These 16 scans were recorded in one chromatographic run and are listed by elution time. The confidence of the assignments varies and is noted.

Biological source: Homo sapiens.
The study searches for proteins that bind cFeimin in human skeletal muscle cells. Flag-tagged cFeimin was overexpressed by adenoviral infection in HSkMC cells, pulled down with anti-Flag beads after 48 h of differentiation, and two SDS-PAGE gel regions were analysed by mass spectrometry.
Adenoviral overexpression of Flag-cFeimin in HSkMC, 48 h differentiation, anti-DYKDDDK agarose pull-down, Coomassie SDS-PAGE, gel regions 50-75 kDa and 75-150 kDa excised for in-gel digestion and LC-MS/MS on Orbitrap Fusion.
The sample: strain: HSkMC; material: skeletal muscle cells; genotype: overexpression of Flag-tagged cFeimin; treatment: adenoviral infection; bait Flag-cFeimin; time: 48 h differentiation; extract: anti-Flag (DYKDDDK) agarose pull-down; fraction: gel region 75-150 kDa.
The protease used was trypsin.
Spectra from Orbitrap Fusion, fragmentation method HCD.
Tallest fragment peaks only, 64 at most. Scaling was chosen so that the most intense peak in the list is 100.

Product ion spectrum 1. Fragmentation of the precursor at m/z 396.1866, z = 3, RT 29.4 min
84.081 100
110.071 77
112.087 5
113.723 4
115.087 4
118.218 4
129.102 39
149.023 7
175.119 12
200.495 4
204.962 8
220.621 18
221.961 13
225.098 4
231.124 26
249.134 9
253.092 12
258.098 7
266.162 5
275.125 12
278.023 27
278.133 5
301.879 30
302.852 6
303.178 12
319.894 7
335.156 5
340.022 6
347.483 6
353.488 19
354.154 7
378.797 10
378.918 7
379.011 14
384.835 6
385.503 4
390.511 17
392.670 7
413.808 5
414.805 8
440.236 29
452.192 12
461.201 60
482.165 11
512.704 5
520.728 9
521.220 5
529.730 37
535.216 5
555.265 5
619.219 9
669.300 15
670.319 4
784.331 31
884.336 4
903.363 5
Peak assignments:
- 175.119: y1 +R
- 303.178: y2 +Q
- 440.236: y3 +H
- 220.621: y3(2+)
- 555.265: y4 +D
- 278.133: y4(2+)
- 669.300: y5 +N
- 335.156: y5(2+)
- 784.331: y6 +D
- 392.670: y6(2+)
- 461.201: y7(2+) +H
- 529.730: y8(2+) +H
- 353.488: y8(3+)
- 266.162: b2 +KH
- 452.192: y7-18(2+)
- 520.728: y8-18(2+)
- 521.220: y8-17(2+)
- 249.134: b2-17
- 390.511: precursor-17(3+)
- 225.098: internal HD-28
- 253.092: internal HD
- 275.125: internal HH
- 482.165: internal HDND
- 84.081: K-17 immonium
- 110.071: H immonium
- 112.087: R-17 immonium
Peptide call: KHHDNDHQR
Estimated confidence: 99%

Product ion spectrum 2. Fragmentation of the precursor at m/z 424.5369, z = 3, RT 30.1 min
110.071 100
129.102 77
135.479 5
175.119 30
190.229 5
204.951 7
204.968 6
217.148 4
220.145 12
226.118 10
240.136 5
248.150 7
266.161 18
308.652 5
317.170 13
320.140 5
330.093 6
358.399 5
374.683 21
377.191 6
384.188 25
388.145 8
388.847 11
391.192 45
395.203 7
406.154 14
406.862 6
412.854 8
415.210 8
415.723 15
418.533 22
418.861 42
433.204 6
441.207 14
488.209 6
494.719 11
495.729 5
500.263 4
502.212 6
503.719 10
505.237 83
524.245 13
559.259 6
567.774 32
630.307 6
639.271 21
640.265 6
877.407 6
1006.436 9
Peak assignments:
- 175.119: y1 +R
- 391.192: y3 +SE
- 505.237: y4 +N
- 317.170: y5(2+) +K
- 374.683: y6(2+) +D
- 877.407: y7 +E
- 1006.436: y8 +E
- 503.719: y8(2+)
- 567.774: y9(2+) +K
- 266.161: b2 +HK
- 395.203: b3 +E
- 524.245: b4 +E
- 639.271: b5 +D
- 320.140: b5(2+)
- 384.188: b6(2+) +K
- 441.207: b7(2+) +N
- 488.209: y4-17
- 308.652: y5-17(2+)
- 494.719: y8-18(2+)
- 559.259: y9-17(2+)
- 248.150: b2-18
- 377.191: b3-18
- 418.533: precursor-18(3+)
- 418.861: precursor-17(3+)
- 502.212: internal KEED
- 110.071: H immonium
Peptide call: HKEEDKNSER
Estimated confidence: 99%

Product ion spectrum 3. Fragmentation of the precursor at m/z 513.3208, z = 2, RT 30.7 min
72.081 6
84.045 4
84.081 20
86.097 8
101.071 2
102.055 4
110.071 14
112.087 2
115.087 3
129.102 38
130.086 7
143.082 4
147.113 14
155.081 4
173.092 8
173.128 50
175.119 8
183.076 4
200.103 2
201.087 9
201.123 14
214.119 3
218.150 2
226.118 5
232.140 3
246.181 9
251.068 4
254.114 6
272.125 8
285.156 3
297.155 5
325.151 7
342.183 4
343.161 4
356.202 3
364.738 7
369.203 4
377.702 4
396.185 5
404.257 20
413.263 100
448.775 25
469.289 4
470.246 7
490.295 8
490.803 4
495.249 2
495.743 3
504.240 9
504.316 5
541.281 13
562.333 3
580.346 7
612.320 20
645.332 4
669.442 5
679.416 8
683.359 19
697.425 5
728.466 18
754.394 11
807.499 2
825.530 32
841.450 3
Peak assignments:
- 147.113: y1 +K
- 246.181: y2 +V
- 728.466: y6
- 364.738: y6(2+)
- 413.263: y7(2+) +P
- 201.123: b2 +SL
- 129.102: y1-18
- 130.086: y1-17
- 404.257: y7-18(2+)
- 173.128: a2
- 504.316: precursor-18(2+)
- 580.346: internal PPKKE
- 679.416: internal PPKKEV
- 72.081: V immonium
- 84.045: E-18 immonium
- 84.081: K-17 immonium
- 86.097: L/I immonium
- 102.055: E immonium
Peptide call: SLPPKKEVK
Estimated confidence: 98%

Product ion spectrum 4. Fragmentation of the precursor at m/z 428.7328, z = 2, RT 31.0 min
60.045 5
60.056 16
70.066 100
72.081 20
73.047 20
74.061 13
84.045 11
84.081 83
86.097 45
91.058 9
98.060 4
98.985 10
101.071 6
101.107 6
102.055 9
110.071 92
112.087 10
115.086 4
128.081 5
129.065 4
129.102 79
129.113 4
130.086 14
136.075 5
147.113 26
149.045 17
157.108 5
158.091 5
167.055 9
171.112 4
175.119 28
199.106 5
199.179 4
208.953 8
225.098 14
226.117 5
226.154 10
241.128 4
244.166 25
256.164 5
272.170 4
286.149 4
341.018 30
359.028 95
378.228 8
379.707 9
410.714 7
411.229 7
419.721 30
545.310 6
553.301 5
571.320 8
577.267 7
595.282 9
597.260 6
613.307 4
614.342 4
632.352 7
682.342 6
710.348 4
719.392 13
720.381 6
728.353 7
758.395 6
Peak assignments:
- 147.113: y1 +K
- 244.166: y2 +P
- 719.392: y7
- 225.098: b2 +HS
- 710.348: b7
- 129.102: y1-18
- 130.086: y1-17
- 226.154: y2-18
- 595.282: b6-18
- 419.721: precursor-18(2+)
- 60.045: S immonium
- 70.066: P immonium
- 74.061: T immonium
- 84.081: K-17 immonium
- 86.097: L/I immonium
- 101.107: K immonium
- 110.071: H immonium
Peptide call: HSTLSSPK
Estimated confidence: 99%

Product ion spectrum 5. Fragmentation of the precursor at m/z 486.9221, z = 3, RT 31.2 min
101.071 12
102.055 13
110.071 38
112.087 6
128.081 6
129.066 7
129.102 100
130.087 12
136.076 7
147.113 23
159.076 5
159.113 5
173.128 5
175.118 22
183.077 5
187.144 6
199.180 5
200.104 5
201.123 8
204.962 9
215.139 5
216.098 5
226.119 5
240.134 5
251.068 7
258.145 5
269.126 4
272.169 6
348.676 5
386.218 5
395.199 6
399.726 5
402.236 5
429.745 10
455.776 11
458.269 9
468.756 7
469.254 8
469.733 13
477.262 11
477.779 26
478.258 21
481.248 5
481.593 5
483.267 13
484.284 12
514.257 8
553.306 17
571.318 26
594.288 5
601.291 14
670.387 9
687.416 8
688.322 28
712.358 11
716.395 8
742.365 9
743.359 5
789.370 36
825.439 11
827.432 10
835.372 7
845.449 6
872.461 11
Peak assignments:
- 147.113: y1 +K
- 514.257: y4 +THE
- 601.291: y5 +S
- 688.322: y6 +S
- 789.370: y7 +T
- 484.284: b6
- 571.318: b7 +S
- 670.387: b8 +V
- 386.218: b9(2+) +T
- 129.102: y1-18
- 130.087: y1-17
- 258.145: y2-18
- 395.199: y3-18
- 240.134: b3-17
- 553.306: b7-18
- 481.248: precursor-17(3+)
- 216.098: internal GAS
- 102.055: E immonium
- 110.071: H immonium
Peptide call: KGAVGASVTSSTHEK
Estimated confidence: 99%

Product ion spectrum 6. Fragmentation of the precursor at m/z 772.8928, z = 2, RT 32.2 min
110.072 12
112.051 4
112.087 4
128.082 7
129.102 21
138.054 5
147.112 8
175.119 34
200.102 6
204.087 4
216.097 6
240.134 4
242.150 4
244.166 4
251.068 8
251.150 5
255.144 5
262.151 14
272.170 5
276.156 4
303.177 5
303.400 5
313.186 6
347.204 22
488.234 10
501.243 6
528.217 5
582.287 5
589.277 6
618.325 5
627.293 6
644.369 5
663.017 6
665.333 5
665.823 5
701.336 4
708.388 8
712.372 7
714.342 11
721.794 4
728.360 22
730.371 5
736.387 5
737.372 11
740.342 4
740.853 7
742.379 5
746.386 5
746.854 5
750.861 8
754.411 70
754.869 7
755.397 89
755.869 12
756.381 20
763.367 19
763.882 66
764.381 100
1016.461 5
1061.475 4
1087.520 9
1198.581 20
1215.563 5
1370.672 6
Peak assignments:
- 175.119: y1 +R
- 347.204: y3 +TA
- 618.325: y5 +RD
- 200.102: b2 +QA
- 313.186: b3 +L
- 1198.581: b11
- 1370.672: b13 +TA
- 1087.520: y10-17
- 1215.563: y11-17
- 582.287: b6-17
- 763.882: precursor-18(2+)
- 764.381: precursor-17(2+)
- 112.087: R-17 immonium
Peptide call: QALQASQAERDTAR
Estimated confidence: 90%

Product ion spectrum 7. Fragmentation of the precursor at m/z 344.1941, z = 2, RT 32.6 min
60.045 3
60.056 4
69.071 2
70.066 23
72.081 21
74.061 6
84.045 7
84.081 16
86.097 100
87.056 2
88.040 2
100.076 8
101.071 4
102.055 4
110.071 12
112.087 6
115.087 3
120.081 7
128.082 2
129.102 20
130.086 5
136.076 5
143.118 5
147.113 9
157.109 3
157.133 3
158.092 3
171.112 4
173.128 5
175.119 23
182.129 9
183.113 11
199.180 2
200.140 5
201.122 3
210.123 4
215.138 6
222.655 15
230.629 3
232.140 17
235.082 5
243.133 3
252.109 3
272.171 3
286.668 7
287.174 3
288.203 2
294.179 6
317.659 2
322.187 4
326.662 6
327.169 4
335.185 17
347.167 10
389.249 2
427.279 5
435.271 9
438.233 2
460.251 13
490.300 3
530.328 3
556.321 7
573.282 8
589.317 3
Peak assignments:
- 175.119: y1 +R
- 272.171: y2 +P
- 157.109: y1-18
- 158.092: y1-17
- 74.061: a1
- 335.185: precursor-18(2+)
- 60.045: S immonium
- 70.066: P immonium
- 86.097: L/I immonium
- 112.087: R-17 immonium
Peptide call: TGLSGPR
Estimated confidence: 35%
Other possibilities: AGVLDGR [20%]

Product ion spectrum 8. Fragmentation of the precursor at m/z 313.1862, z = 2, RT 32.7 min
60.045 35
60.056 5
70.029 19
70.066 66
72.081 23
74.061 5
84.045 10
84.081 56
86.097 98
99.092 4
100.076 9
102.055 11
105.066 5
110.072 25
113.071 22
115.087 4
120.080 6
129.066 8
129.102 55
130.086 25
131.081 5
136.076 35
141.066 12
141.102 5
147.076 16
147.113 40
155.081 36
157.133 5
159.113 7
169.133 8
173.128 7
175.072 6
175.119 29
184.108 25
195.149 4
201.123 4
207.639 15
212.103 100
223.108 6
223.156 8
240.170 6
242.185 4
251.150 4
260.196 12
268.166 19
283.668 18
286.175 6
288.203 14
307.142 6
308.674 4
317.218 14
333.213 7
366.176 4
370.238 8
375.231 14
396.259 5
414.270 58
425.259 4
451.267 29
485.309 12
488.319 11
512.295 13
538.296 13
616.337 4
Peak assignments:
- 147.113: y1 +K
- 260.196: y2 +I
- 317.218: y3 +G
- 414.270: y4 +P
- 207.639: y4(2+)
- 155.081: b2 +GP
- 212.103: b3 +G
- 366.176: b5 +PG
- 129.102: y1-18
- 130.086: y1-17
- 242.185: y2-18
- 396.259: y4-18
- 184.108: a3
- 268.166: internal PGI
- 70.066: P immonium
- 84.081: K-17 immonium
- 86.097: L/I immonium
Peptide call: GPGPGIK
Estimated confidence: 95%

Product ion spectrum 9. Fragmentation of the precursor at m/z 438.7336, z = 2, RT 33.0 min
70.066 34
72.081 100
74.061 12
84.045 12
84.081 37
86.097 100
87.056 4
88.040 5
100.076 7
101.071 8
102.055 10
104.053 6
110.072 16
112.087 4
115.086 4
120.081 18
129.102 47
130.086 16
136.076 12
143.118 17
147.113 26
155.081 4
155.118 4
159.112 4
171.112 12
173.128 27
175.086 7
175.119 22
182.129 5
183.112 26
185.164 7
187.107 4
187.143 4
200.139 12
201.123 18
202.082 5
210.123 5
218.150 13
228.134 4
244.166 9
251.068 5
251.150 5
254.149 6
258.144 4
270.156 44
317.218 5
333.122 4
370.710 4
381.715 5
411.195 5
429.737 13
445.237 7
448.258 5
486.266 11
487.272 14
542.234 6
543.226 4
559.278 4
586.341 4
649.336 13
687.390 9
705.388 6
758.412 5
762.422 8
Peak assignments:
- 147.113: y1 +K
- 218.150: y2 +A
- 317.218: y3 +V
- 448.258: y4 +M
- 649.336: y6 +SN
- 228.134: b2 +QV
- 129.102: y1-18
- 130.086: y1-17
- 201.123: y2-17
- 210.123: b2-18
- 411.195: b4-18
- 542.234: b5-18
- 543.226: b5-17
- 101.071: a1
- 200.139: a2
- 333.122: internal SNM
- 72.081: V immonium
- 84.045: Q-17 immonium
- 84.081: K-17 immonium
- 87.056: N immonium
- 104.053: M immonium
Peptide call: QVSNMVAK
Estimated confidence: 99%

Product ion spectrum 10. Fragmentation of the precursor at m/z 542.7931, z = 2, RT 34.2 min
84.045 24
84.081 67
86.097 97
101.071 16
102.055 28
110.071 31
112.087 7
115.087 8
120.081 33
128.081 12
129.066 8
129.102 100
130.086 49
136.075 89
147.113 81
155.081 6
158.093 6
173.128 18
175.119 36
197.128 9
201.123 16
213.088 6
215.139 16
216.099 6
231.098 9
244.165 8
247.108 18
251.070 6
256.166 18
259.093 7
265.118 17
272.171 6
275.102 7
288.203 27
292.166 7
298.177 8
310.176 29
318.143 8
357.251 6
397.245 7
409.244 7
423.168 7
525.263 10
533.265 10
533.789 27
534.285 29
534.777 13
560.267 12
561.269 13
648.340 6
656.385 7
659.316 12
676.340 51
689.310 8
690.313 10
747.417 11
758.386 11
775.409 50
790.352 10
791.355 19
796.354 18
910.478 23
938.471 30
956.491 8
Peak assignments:
- 147.113: y1 +K
- 310.176: y2 +Y
- 409.244: y3 +V
- 676.340: b5
- 775.409: b6 +V
- 938.471: b7 +Y
- 129.102: y1-18
- 130.086: y1-17
- 292.166: y2-18
- 275.102: b2-17
- 659.316: b5-17
- 758.386: b6-17
- 101.071: a1
- 747.417: a6
- 910.478: a7
- 533.789: precursor-18(2+)
- 84.045: E-18 immonium
- 84.081: K-17 immonium
- 102.055: E immonium
- 112.087: R-17 immonium
- 136.075: Y immonium
Peptide call: QYRVEVYK
Estimated confidence: 90%

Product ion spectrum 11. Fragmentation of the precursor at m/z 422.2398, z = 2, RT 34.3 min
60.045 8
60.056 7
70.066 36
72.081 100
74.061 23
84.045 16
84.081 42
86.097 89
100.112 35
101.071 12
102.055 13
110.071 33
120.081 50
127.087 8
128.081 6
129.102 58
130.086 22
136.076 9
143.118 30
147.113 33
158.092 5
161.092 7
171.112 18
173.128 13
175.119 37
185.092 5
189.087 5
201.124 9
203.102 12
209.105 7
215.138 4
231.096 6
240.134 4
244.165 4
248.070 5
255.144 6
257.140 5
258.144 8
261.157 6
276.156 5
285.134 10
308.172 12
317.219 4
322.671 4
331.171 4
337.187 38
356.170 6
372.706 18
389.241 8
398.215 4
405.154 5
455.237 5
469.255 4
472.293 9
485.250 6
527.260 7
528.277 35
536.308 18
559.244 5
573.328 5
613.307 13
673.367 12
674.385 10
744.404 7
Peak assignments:
- 147.113: y1 +K
- 276.156: y2 +E
- 389.241: y3 +L
- 536.308: y4 +F
- 673.367: y5 +H
- 337.187: y5(2+)
- 744.404: y6 +A
- 372.706: y6(2+)
- 171.112: b2 +VA
- 308.172: b3 +H
- 455.237: b4 +F
- 129.102: y1-18
- 130.086: y1-17
- 258.144: y2-18
- 143.118: a2
- 209.105: internal AH
- 257.140: internal HF-28
- 261.157: internal FL
- 285.134: internal HF
- 356.170: internal AHF
- 398.215: internal HFL
- 469.255: internal AHFL
- 527.260: internal HFLE
- 72.081: V immonium
- 84.045: E-18 immonium
- 84.081: K-17 immonium
- 86.097: L/I immonium
- 102.055: E immonium
- 110.071: H immonium
- 120.081: F immonium
Peptide call: VAHFLEK
Estimated confidence: 99%

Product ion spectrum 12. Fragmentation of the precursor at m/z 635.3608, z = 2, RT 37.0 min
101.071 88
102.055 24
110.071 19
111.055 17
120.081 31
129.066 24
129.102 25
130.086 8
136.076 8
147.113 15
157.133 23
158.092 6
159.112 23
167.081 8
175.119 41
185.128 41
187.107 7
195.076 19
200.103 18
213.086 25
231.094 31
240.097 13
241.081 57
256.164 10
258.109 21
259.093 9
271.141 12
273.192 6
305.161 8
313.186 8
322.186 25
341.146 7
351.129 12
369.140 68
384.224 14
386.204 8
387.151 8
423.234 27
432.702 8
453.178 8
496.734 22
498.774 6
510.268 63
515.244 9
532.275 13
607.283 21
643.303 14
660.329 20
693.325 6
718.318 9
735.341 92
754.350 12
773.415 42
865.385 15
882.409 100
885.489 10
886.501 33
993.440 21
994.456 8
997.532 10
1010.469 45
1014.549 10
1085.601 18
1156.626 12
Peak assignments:
- 147.113: y1 +K
- 532.275: y4 +QEQ
- 660.329: y5 +Q
- 773.415: y6 +L
- 886.501: y7 +L
- 1014.549: y8 +Q
- 1085.601: y9 +A
- 1156.626: y10 +A
- 185.128: b2 +IA
- 256.164: b3 +A
- 384.224: b4 +Q
- 129.102: y1-18
- 130.086: y1-17
- 386.204: y3-18
- 515.244: y4-17
- 643.303: y5-17
- 997.532: y8-17
- 498.774: y8-18(2+)
- 157.133: a2
- 271.141: internal AAQ
- 313.186: internal AQL
- 101.071: Q immonium
- 102.055: E immonium
Peptide call: IAAQLLQQEQK
Estimated confidence: 99%

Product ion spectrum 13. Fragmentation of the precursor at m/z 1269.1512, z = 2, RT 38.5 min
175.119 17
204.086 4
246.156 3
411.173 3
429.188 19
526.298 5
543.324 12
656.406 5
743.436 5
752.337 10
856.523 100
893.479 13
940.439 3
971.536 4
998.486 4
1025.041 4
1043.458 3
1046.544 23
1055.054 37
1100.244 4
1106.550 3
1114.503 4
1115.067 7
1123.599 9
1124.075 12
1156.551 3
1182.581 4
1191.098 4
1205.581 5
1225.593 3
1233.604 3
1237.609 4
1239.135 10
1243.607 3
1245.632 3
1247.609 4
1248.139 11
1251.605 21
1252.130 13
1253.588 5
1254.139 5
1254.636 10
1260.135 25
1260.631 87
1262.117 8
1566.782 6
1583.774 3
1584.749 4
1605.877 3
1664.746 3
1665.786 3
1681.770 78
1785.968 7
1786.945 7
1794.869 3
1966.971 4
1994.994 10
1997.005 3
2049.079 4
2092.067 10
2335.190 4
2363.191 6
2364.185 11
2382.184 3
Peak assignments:
- 175.119: y1 +R
- 246.156: y2 +A
- 543.324: y5 +PLS
- 656.406: y6 +L
- 743.436: y7 +S
- 856.523: y8 +I
- 971.536: y9 +D
- 1785.968: y17
- 893.479: y17(2+)
- 1055.054: y20(2+) +PPE
- 1123.599: y21(2+) +H
- 429.188: b3 +YQH
- 752.337: b6 +PPE
- 1043.458: b9 +YGA
- 1114.503: b10 +A
- 1681.770: b15
- 1794.869: b16 +I
- 1994.994: b18 +SL
- 2363.191: b22
- 526.298: y5-17
- 1605.877: y16-17
- 2092.067: y20-17
- 1046.544: y20-17(2+)
- 1115.067: y21-17(2+)
- 411.173: b3-18
- 1253.588: b11-17
- 1664.746: b15-17
- 1966.971: a18
- 2335.190: a22
- 1260.135: precursor-18(2+)
- 1260.631: precursor-17(2+)
- 2364.185: b22+i
Peptide call: YQHPPEYGAARPAQDISLPLSAR
Estimated confidence: 99%

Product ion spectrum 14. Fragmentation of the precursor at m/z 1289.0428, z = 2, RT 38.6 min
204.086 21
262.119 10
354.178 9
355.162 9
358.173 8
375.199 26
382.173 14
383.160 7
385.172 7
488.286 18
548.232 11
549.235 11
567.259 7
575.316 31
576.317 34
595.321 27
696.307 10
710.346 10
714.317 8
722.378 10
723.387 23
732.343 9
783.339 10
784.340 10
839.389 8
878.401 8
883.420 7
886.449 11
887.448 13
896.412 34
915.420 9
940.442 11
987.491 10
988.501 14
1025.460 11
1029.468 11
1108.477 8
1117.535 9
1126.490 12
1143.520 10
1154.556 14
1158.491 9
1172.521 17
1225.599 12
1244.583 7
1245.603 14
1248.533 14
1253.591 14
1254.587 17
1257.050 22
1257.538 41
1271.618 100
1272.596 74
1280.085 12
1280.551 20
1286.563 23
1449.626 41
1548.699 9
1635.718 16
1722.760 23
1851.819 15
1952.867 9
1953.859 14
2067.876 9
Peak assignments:
- 595.321: y4
- 710.346: y5 +D
- 839.389: y6 +E
- 896.412: y7 +G
- 1025.460: y8 +E
- 1172.521: y9 +F
- 1286.563: y10 +N
- 1449.626: y11 +Y
- 1548.699: y12 +V
- 1635.718: y13 +S
- 1722.760: y14 +S
- 1851.819: y15 +E
- 1952.867: y16 +T
- 2067.876: y17 +D
- 1158.491: y19(2+) +TM(ox)
- 262.119: b2 +NF
- 878.401: y7-18
- 1126.490: y19-64(2+)
- 1953.859: y16+i
Peptide call: NFTM(ox)DTESSVYNFEGEDYREK
Estimated confidence: 99%

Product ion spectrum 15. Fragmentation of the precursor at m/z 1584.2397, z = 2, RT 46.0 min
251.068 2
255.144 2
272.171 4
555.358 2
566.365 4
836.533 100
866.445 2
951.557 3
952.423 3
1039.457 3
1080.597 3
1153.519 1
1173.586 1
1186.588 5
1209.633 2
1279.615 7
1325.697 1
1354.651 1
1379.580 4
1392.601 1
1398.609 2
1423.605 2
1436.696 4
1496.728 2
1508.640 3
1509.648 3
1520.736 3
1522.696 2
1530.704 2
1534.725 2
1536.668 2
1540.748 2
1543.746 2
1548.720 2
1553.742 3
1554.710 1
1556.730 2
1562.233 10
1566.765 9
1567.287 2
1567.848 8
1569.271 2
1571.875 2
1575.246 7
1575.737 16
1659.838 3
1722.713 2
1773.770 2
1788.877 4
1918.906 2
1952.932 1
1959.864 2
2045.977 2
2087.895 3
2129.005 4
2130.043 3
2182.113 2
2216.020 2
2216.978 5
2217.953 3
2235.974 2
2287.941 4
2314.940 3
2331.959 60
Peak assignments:
- 272.171: y2 +PR
- 555.358: y5 +GII
- 836.533: y8 +PLA
- 951.557: y9 +D
- 1080.597: y10 +E
- 1209.633: y11 +E
- 1659.838: y14 +YTW
- 1788.877: y15 +E
- 2129.005: y18 +PNE
- 2216.020: y19 +S
- 1186.588: y20(2+) +R
- 1279.615: y22(2+) +GE
- 952.423: b8
- 1039.457: b9 +S
- 1379.580: b12 +PNE
- 1508.640: b13 +E
- 2087.895: b17
- 2331.959: b19 +ED
- 255.144: y2-17
- 2314.940: b19-17
- 1575.246: precursor-18(2+)
- 1575.737: precursor-17(2+)
- 1509.648: b13+i
Peptide call: TFTMEGERSPNEEYTWEEDPLAGIIPR
Estimated confidence: 90%

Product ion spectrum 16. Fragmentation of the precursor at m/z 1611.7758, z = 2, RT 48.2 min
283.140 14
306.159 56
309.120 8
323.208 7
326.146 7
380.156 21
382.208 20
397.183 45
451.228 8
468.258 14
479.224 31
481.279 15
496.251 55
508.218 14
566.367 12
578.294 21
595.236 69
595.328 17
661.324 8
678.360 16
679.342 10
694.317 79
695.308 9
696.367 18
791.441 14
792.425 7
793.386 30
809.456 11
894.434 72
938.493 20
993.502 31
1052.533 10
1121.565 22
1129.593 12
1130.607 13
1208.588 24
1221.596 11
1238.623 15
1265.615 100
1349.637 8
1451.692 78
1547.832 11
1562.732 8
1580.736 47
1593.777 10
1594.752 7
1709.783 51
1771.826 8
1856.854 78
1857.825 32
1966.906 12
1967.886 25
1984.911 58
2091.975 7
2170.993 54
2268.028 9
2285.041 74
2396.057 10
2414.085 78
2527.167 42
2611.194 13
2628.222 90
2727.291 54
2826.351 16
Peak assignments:
- 306.159: y2 +MR
- 508.218: y4 +SD
- 694.317: y6 +VS
- 793.386: y7 +V
- 894.434: y8 +T
- 993.502: y9 +V
- 1121.565: y10 +Q
- 1208.588: y11 +S
- 1265.615: y12 +G
- 1451.692: y13 +W
- 1580.736: y14 +E
- 1709.783: y15 +E
- 1856.854: y16 +F
- 1984.911: y17 +Q
- 2170.993: y18 +W
- 2285.041: y19 +N
- 2414.085: y20 +E
- 2527.167: y21 +L
- 2727.291: y23 +VT
- 2826.351: y24 +V
- 326.146: b3 +NPN
- 397.183: b4 +A
- 496.251: b5 +V
- 595.328: b6 +V
- 696.367: b7 +T
- 809.456: b8 +L
- 938.493: b9 +E
- 1052.533: b10 +N
- 1238.623: b11 +W
- 1771.826: b15
- 1562.732: y14-18
- 1966.906: y17-18
- 1967.886: y17-17
- 2268.028: y19-17
- 2396.057: y20-18
- 2611.194: y22-17
- 309.120: b3-17
- 380.156: b4-17
- 479.224: b5-17
- 578.294: b6-17
- 678.360: b7-18
- 679.342: b7-17
- 791.441: b8-18
- 792.425: b8-17
- 1221.596: b11-17
- 1349.637: b12-17
- 468.258: a5
- 283.140: internal PNA
- 382.208: internal PNAV
- 481.279: internal PNAVV
Peptide call: NPNAVVTLENWQFEEWGSQVTVVSSDMR
Estimated confidence: 99%